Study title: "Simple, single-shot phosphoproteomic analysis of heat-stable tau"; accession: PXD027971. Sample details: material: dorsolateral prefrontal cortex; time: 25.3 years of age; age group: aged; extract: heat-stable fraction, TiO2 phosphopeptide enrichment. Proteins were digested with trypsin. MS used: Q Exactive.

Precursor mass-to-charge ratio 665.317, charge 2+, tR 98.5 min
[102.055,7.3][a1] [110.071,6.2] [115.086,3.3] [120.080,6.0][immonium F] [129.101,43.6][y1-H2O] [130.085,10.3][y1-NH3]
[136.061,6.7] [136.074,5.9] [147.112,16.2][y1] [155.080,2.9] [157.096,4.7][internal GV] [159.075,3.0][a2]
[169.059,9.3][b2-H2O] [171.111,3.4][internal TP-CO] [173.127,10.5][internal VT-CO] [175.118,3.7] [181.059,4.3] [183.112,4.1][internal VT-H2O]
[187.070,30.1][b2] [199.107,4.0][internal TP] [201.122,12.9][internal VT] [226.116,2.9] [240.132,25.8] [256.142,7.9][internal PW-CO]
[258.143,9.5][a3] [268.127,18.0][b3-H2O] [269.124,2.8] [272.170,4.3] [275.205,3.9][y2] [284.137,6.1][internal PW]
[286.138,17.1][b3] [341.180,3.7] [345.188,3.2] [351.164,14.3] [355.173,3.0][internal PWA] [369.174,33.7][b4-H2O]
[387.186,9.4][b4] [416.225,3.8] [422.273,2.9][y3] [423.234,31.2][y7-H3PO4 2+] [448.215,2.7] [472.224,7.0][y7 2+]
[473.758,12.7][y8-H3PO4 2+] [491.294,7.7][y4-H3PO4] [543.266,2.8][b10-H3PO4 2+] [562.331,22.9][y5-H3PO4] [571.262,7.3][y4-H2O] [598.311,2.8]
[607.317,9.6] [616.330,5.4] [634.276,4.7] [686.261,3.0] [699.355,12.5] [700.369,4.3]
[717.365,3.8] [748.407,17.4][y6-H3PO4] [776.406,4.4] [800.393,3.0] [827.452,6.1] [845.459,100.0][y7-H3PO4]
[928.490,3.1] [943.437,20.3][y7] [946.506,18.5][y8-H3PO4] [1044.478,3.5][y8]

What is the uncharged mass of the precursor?
That works out to 1328.619 Da: (m/z − 1.00728) × 2.

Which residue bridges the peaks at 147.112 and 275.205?
The gap amounts to 128.093; the matching residue is lysine (K) at residue mass 128.095.

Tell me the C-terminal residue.
The residue is lysine (K).

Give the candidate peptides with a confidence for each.
EGVTPWAS[Phospho]FKK - 0.99

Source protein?
A-kinase anchoring protein 12 (AKAP12, F7FKM0, Macaca mulatta), residues 605 to 615 (not unique: other genes encoding it, 1).

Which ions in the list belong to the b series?
b2, b3 and b4.